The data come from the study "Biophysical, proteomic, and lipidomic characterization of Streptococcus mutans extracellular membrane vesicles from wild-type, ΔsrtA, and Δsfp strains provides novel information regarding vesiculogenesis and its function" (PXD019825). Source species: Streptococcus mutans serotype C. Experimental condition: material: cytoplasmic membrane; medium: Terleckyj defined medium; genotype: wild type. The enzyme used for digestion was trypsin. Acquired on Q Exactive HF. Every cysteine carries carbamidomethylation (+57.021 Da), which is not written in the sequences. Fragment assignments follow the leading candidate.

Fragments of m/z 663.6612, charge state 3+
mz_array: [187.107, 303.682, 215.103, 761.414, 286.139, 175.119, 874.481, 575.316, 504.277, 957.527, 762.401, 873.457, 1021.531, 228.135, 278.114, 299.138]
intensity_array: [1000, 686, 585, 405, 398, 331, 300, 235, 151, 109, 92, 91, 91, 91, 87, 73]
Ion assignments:
| m/z | ion |
|---|---|
| 175.119 | y1 |
| 504.277 | y4 |
| 575.316 | y5 |
| 761.414 | y7 |
| 1021.531 | y9 |
| 215.103 | b2 |
| 286.139 | b3 |
| 187.107 | a2 |
| 228.135 | int(NL) |
| 278.114 | int(YN) |
Peptide candidates:
1. DVAYYNLEM[Oxidation]LVSATLDR (prob. 90%)
Calculated mass: 1987.9561 Da
Explained intensity: 71%
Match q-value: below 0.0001
From protein: Phosphoenolpyruvate carboxylase (ppc, Q8DV10)
Protein's organism: Streptococcus mutans